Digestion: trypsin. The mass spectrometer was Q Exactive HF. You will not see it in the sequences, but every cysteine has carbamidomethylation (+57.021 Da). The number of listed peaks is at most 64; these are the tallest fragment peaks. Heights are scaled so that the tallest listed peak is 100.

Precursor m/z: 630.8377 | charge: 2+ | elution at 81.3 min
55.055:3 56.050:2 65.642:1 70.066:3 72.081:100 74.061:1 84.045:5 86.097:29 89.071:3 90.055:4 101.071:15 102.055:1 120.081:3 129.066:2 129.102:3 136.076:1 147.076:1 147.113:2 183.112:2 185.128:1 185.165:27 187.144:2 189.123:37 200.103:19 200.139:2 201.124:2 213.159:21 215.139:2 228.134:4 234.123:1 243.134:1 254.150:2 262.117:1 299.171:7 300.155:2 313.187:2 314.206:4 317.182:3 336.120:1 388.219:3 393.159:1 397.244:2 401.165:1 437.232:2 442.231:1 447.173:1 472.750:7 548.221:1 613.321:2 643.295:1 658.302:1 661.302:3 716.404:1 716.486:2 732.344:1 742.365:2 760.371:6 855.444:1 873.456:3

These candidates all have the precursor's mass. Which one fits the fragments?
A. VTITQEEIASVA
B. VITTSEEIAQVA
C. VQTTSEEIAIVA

Result: B, VITTSEEIAQVA.

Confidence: 0.99
Ions assigned: 90.055: y1, 189.123: y2, 317.182: y3, 388.219: y4, 213.159: b2, 314.206: b3, 760.371: b7, 873.456: b8, 299.171: y3-H2O, 300.155: y3-NH3, 397.244: b4-H2O, 613.321: b6-H2O, 742.365: b7-H2O, 855.444: b8-H2O, 185.165: a2, 185.128: int(IA), 187.144: int(IT-CO), 200.103: int(AQ), 200.139: int(QV-CO), 215.139: int(IT), 228.134: int(QV), 243.134: int(EI), 313.187: int(IAQ), 442.231: int(EIAQ), 447.173: int(TSEE), 72.081: immonium V, 74.061: immonium T, 84.045: immonium E-H2O, 86.097: immonium L/I, 101.071: immonium Q, 102.055: immonium E